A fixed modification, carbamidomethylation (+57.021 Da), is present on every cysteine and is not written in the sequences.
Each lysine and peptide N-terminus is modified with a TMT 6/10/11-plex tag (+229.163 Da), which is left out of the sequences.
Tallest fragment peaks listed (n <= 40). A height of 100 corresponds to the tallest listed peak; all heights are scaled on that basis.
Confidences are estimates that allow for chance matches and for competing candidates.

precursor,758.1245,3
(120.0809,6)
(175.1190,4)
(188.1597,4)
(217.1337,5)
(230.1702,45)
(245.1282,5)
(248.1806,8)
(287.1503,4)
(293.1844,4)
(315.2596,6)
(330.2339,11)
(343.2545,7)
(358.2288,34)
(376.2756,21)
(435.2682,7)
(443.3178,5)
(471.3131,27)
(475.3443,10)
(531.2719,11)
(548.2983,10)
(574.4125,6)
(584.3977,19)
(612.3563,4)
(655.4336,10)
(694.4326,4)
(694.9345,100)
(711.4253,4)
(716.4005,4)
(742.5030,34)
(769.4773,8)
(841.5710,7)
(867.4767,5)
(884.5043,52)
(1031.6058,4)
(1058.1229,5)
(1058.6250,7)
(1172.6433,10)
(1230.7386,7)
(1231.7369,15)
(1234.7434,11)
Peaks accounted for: 694.9345 (y10++), 884.5043 (b6), 230.1702 (tag ion), 742.5030 (y5), 358.2288 (b1), 471.3131 (b2), 376.2756 (y1), 584.3977 (b3), 330.2339 (a1), 475.3443 (y2), 655.4336 (b4), 548.2983 (internal PFFR), 769.4773 (b5), 841.5710 (y6), 120.0809 (immonium F), 574.4125 (y3), 245.1282 (internal PF), 867.4767 (b6-NH3), 443.3178 (a2), 217.1337 (internal PF-CO), 716.4005 (b10++)
Proposed sequence: QLLANDPFFRVPAVVK
Chance of being right: 99%
PTMs: only the fixed ones
Intensity explained: 77%
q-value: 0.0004
Measured neutral mass: 2271.352 Da

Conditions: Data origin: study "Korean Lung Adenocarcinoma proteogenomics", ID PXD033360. The specimen is from Homo sapiens. Digestion protease: trypsin. For these measurements the instrument was Q Exactive and fragmentation was done by HCD.